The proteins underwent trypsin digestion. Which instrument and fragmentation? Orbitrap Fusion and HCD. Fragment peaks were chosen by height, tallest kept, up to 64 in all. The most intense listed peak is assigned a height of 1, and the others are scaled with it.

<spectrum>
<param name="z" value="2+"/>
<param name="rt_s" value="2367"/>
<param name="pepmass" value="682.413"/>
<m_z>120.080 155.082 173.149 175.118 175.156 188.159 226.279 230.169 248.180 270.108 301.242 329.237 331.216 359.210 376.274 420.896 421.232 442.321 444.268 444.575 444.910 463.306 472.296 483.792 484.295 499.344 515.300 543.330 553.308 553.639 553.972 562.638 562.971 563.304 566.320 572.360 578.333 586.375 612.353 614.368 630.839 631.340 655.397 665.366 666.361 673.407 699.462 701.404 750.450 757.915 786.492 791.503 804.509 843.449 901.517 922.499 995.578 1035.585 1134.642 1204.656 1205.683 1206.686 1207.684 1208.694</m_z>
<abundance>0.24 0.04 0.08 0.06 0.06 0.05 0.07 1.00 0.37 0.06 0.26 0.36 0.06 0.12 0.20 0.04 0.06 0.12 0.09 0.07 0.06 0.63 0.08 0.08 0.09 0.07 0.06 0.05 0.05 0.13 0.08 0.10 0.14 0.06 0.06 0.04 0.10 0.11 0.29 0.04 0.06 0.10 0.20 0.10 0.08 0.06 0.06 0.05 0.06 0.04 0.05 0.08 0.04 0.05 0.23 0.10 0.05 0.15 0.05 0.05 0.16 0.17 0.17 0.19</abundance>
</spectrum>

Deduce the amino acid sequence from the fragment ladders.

Given a precursor m/z of 682.413 and a charge of 2+, the neutral mass equals 1362.811 Da.

The y series goes from the C-terminus, and its starting value is water plus a proton (19.018):
y1 376.274: +357.256 = K(+229.16)
y2 463.306: +87.032 = S
y? 750.450: +287.144 = a gap that fits M + R, or T + W (order open)
y? 1035.585: +285.135 = a gap that fits E + R, or V + W (order open)
Whole peptide (MH+) minus the last y ion: 328.23 = V with the terminal +229.16

Beginning at a proton (1.007), read the b ions from the N-terminus:
b1 329.237: +328.230 = V with the terminal +229.16
b2 444.268: +115.031 = D
b3 515.300: +71.032 = A
b4 614.368: +99.068 = V
b5 701.404: +87.036 = S
b7 901.517: +200.113 = a gap that fits L/I + S, or T + V (order open)
Between the last b ion and the whole peptide (MH+ - H2O): 444.29 = a gap that fits K(+229.16) + S (order open)

These singly charged ions give only part of the sequence: (+229.16)-VDAVS[200.113]SK(+229.16).

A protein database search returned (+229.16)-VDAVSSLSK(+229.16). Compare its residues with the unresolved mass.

The gap of 200.113 is SL, calculated 200.116.
Its calculated mass is 1362.812 Da, and the precursor gives 1362.811.

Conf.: 0.99
Interpreted peaks: whole tag (230.169); y2 (463.306); b1 (329.237); a1 (301.242); b7 (901.517); y1 (376.274); y8 (1035.585); a4 (586.375); b2 (444.268); y5 (750.450); b3 (515.300); precursor-18^2+ (673.407); b5 (701.404); b4 (614.368)